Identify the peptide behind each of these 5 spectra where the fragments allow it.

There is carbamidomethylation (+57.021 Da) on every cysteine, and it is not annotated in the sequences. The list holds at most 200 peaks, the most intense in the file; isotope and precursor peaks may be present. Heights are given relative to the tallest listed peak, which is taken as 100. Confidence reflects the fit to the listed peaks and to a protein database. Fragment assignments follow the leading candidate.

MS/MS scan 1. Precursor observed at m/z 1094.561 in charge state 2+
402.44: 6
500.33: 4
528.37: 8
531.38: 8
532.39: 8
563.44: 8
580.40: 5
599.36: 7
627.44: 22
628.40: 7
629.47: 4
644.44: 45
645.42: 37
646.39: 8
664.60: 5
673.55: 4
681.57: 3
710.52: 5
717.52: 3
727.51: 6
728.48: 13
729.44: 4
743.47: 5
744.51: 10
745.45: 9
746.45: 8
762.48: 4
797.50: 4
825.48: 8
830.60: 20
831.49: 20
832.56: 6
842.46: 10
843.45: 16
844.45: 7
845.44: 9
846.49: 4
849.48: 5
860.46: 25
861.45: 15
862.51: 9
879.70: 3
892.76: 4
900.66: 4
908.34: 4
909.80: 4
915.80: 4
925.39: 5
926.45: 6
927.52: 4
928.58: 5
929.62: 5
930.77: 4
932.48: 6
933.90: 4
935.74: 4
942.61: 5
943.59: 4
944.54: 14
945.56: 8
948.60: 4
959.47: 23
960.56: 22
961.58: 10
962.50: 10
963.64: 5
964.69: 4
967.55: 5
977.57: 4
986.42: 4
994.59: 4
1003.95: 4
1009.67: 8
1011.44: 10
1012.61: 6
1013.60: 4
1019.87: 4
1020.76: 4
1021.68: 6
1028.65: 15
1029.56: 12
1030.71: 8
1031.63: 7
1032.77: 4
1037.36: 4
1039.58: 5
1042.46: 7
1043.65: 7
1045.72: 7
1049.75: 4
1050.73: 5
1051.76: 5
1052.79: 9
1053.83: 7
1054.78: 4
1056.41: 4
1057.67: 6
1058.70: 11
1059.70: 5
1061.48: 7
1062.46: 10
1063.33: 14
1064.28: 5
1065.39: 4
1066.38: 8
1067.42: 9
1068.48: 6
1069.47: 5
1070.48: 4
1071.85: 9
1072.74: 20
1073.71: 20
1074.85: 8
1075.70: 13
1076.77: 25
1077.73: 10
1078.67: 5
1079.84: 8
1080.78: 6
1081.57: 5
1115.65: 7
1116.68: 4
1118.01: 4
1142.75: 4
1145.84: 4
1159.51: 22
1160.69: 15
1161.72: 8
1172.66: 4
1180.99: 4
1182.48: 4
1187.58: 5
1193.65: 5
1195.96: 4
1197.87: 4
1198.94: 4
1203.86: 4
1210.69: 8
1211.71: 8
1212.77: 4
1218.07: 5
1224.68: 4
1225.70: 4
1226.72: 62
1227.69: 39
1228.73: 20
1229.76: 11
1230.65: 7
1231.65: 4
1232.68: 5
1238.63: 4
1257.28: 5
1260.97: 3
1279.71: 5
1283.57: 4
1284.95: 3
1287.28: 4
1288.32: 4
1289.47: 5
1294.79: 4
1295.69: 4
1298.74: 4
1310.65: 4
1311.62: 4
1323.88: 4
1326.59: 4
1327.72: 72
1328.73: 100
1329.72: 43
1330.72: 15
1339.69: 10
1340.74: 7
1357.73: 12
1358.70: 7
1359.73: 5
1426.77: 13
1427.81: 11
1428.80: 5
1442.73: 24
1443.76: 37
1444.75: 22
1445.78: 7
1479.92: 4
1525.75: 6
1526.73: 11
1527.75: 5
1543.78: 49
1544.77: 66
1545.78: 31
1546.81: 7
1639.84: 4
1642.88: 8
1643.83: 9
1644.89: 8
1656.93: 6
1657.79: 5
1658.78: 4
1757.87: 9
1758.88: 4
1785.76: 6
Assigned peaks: 532.39 y4, 645.42 y5, 744.51 y6, 831.49 y7, 960.56 y8, 1160.69 y10, 1328.73 y12, 1443.76 y13, 1544.77 y14, 1757.87 y16, 1066.38 y19++, 644.44 b6, 745.45 b7, 860.46 b8, 1028.65 b10, 1115.65 b11, 1357.73 b13, 1543.78 b15, 1656.93 b16, 528.37 b5-NH3, 728.48 b7-NH3, 842.46 b8-H2O, 843.45 b8-NH3, 1011.44 b10-NH3, 1210.69 b12-H2O, 1211.71 b12-NH3, 1339.69 b13-H2O, 1639.84 b16-NH3, 717.52 a7, 627.44 b6-NH3 or y5-H2O, 1426.77 b14-H2O or y13-NH3, 1526.73 b15-NH3 or y14-H2O, 646.39 y5 iso1, 729.44 b7-NH3 iso1, 844.45 b8-NH3 iso1, 861.45 b8 iso1, 961.58 y8 iso1, 1012.61 b10-NH3 iso1, 1029.56 b10 iso1, 1116.68 b11 iso1, 1161.72 y10 iso1, 1212.77 b12-NH3 iso1, 1329.72 y12 iso1, 1358.70 b13 iso1, 1545.78 y14 iso1, 1657.79 b16 iso1, 1758.88 y16 iso1
Peptide: GLM[Oxidation]LNVTDPASIESVLEN[Deamidated]IR 90%
Matched intensity: 41% | Measured neutral mass: 2187.107 Da

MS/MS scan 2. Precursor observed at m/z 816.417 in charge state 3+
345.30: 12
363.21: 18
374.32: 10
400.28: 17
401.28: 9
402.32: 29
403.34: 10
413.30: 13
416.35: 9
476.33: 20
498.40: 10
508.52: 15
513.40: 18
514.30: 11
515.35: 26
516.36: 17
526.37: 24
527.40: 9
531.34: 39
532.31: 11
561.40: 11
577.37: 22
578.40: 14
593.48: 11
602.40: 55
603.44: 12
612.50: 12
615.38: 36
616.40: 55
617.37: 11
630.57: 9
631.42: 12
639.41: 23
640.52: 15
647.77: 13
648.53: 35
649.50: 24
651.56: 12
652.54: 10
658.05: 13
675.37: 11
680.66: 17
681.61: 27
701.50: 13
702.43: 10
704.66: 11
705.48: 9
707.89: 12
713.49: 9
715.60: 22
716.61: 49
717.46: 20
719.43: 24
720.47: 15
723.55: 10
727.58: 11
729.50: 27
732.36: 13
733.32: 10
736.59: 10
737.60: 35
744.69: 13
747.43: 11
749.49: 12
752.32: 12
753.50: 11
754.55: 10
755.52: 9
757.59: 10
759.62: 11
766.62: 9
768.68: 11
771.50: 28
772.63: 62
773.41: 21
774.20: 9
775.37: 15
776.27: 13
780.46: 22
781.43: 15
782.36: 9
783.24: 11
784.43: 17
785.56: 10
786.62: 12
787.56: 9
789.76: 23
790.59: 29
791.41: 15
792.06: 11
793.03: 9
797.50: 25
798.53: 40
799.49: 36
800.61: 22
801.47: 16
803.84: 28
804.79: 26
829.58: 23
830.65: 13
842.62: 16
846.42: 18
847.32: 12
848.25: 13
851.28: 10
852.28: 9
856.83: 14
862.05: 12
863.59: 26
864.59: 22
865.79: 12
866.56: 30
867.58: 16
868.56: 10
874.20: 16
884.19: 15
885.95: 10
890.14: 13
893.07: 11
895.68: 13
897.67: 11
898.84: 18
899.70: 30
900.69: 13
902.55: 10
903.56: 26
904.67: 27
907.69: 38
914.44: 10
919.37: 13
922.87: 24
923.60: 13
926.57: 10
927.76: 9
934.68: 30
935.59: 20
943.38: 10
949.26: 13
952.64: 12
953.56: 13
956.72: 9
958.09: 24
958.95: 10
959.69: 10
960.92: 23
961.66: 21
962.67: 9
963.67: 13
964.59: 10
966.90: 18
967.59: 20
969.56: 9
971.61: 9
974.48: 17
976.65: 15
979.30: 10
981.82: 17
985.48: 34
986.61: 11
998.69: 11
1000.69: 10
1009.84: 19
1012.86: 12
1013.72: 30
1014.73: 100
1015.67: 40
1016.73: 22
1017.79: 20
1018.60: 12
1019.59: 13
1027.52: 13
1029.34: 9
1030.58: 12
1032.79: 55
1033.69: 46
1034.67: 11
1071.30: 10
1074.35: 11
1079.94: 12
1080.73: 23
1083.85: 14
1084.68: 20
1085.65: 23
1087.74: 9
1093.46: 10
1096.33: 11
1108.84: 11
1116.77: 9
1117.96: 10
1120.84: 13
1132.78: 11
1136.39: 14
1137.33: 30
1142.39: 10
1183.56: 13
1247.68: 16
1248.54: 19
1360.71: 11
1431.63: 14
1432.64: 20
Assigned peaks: 416.35 y3, 531.34 y4, 602.40 y5, 715.60 y6, 829.58 y7, 1116.77 y9, 904.67 y15++, 1074.35 y18++, 413.30 b4, 526.37 b5, 639.41 b6, 716.61 b13++, 527.40 b5 iso1, 532.31 y4 iso1, 603.44 y5 iso1, 830.65 y7 iso1
Peptide: ADILLLDNIDSFTWNLADQLR with an M+1 precursor 45%; ADILLLDN[Deamidated]IDSFTWNLADQLR 5%; something else 50%
Measured neutral mass: 2446.229 Da (M+1 peak)

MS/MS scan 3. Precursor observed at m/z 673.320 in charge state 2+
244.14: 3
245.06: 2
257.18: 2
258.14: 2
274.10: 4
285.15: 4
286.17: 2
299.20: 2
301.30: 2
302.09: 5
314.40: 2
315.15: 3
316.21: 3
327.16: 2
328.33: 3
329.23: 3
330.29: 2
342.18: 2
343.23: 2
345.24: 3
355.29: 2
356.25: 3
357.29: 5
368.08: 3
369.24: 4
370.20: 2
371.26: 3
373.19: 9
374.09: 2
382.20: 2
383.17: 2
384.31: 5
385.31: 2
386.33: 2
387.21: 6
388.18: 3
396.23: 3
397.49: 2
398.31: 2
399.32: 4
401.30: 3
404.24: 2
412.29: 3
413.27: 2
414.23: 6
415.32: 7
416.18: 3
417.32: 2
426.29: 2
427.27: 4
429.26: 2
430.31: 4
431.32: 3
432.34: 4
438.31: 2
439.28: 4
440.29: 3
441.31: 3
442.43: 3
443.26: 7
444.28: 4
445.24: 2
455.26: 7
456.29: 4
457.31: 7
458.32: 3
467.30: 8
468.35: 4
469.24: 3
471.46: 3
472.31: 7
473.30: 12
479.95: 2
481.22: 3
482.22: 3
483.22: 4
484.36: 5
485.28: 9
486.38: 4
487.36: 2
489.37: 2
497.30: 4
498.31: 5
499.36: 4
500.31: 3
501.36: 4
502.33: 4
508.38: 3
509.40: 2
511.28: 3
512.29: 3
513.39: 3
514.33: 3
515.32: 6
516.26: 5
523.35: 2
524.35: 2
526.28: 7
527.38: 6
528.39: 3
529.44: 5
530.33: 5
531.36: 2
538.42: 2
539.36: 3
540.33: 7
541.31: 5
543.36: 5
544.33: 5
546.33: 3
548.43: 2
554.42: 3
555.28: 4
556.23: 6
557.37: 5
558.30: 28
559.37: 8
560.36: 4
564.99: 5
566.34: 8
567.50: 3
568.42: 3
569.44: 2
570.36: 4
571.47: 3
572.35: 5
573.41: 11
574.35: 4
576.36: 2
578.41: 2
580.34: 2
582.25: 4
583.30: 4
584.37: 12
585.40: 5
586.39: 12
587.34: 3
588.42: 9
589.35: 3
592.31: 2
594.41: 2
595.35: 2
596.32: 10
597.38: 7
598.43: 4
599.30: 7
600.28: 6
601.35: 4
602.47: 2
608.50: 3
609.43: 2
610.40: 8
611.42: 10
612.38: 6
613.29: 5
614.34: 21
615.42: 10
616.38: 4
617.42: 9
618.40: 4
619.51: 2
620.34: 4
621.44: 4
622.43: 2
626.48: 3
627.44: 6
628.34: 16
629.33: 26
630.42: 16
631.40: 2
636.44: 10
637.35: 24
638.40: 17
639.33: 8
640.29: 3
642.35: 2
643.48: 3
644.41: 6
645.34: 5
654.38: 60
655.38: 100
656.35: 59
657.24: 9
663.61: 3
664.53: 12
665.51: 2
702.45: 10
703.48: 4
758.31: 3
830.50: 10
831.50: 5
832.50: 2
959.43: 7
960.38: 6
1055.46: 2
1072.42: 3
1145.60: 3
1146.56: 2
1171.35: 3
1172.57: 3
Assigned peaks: 501.36 y4, 588.42 y5, 702.45 y6, 830.50 y7, 1145.60 y10, 573.41 y10++, 258.14 b3, 758.31 b7, 1072.42 b10, 664.53 prec-H2O++, 589.35 y5 iso1, 703.48 y6 iso1, 831.50 y7 iso1, 1146.56 y10 iso1
Peptide: AEGEQ[Deamidated]QNSNLVR 50%; AEGEQQ[Deamidated]NSNLVR 45%
Measured neutral mass: 1344.625 Da

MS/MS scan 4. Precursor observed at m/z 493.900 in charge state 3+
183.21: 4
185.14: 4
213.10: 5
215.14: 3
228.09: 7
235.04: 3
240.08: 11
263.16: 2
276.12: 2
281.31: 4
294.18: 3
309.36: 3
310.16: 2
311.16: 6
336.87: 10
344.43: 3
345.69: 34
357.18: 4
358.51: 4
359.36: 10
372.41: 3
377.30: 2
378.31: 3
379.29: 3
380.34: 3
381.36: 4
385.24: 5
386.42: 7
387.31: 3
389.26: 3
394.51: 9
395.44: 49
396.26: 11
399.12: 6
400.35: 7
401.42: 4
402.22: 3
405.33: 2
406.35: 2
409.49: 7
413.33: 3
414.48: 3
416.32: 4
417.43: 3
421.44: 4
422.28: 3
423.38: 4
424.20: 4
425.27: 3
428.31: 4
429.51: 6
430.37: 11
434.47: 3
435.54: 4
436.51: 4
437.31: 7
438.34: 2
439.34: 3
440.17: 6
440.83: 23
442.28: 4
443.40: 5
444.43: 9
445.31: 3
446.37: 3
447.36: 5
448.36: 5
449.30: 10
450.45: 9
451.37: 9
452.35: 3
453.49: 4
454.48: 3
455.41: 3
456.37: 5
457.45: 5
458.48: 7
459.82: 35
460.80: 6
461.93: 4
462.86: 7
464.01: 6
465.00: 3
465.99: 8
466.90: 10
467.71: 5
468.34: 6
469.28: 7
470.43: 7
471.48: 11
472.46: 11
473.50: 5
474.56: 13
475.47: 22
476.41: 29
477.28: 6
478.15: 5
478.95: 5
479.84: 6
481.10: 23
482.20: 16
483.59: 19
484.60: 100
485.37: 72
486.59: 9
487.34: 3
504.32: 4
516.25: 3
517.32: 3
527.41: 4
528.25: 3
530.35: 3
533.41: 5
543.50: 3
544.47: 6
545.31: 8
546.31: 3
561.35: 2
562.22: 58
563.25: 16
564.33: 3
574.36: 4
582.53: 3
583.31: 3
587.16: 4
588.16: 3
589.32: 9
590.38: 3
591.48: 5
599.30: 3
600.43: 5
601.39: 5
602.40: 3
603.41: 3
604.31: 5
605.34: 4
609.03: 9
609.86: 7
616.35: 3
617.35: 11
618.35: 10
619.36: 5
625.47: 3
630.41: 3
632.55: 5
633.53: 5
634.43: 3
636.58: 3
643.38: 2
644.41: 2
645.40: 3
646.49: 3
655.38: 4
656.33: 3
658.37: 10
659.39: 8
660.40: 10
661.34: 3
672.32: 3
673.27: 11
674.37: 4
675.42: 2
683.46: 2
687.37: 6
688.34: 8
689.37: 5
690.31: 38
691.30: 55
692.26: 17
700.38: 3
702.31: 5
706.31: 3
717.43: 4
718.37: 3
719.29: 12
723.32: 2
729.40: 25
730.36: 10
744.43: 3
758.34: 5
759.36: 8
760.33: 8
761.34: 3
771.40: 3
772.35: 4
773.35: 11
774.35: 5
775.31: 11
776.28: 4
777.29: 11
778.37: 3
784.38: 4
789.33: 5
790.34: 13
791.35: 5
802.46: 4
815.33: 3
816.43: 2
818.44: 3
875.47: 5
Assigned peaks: 276.12 y2, 690.31 y6, 345.69 y6++, 789.33 y7, 395.44 y7++, 263.16 b2, 449.30 b4, 790.34 b7, 658.37 b12-H2O++, 459.82 y8++ or b8++, 562.22 y5 or b5, 673.27 b6-H2O or y6-NH3, 691.30 b6 or y12++, 791.35 b7 iso1
Peptide: VYDALEVQN[Deamidated]GNEK 75%; VYDALEVQNGN[Deamidated]EK 15%
Measured neutral mass: 1478.678 Da

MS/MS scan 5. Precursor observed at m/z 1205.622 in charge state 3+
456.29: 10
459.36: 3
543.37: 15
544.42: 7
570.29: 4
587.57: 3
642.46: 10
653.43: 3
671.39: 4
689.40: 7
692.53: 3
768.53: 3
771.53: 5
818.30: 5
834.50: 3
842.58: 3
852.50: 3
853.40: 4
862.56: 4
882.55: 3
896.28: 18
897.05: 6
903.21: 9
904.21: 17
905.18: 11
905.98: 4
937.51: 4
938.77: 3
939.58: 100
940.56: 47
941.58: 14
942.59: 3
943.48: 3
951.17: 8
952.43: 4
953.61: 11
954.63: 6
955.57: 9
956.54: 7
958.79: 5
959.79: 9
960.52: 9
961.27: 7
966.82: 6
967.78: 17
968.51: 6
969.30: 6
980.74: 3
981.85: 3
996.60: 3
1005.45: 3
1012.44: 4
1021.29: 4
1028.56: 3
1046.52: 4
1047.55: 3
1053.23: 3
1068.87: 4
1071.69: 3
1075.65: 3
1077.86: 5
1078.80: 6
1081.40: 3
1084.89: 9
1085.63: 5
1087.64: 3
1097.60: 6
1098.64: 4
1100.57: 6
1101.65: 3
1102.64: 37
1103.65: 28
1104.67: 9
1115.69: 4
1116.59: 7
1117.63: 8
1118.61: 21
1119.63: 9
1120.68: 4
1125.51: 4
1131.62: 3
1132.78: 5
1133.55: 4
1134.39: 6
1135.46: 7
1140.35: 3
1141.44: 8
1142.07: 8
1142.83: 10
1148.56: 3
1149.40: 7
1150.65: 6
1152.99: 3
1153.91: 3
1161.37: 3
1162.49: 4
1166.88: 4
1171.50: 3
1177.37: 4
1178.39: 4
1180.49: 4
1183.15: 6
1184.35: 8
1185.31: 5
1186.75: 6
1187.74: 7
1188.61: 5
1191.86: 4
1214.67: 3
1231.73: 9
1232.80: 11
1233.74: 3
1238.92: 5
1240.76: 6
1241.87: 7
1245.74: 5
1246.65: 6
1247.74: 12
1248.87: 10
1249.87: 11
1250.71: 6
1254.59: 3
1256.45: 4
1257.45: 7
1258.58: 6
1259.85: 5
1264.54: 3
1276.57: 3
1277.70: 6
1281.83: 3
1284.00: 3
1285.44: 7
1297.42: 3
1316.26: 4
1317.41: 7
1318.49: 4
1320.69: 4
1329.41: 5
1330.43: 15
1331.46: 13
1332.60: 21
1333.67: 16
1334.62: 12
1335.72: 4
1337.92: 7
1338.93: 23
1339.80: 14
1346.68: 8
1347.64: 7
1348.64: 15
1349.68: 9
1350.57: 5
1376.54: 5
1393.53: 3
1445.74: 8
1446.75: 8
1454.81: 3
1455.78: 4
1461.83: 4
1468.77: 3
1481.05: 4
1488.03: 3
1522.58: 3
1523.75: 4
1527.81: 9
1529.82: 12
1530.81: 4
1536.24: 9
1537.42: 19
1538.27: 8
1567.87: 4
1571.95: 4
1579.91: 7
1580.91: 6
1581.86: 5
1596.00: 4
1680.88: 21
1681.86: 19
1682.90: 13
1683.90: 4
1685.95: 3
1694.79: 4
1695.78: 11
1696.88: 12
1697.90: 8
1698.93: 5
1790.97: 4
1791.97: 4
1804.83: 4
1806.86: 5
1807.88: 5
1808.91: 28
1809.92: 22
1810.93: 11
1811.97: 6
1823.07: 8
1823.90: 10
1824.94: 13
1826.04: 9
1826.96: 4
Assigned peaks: 456.29 y4, 543.37 y5, 642.46 y6, 771.53 y7, 842.58 y8, 939.58 y9, 1102.64 y10, 1231.73 y11, 1332.60 y12, 1445.74 y13, 1806.86 y16, 904.21 y16++, 1249.87 y22++, 1537.42 y27++, 689.40 b6, 1046.52 b9, 1117.63 b10, 1246.65 b11, 1567.87 b14, 1680.88 b15, 1808.91 b16, 1338.93 b23++, 671.39 b6-H2O, 1028.56 b9-H2O, 1527.81 b27-H2O++, 544.42 y5 iso1, 940.56 y9 iso1, 1103.65 y10 iso1, 1333.67 y12 iso1, 1446.75 y13 iso1, 1681.86 b15 iso1, 1807.88 y16 iso1, 1809.92 b16 iso1
Peptide: VVTEIFEEVAEAHLIQP[Oxidation]TFITEYPAEVSPLAR 50%; VVTEIFEEVAEAH[Oxidation]LIQPTFITEYPAEVSPLAR 10%; something else 40%
Measured neutral mass: 3613.844 Da

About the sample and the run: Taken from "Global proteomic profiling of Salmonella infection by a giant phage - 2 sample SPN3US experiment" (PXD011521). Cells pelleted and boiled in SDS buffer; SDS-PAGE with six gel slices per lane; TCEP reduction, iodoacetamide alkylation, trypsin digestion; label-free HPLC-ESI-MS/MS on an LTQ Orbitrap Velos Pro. Digestion was done with trypsin. Measurements were performed with LTQ Orbitrap Velos as the instrument. Expect fragment mass errors of up to 0.5 m/z.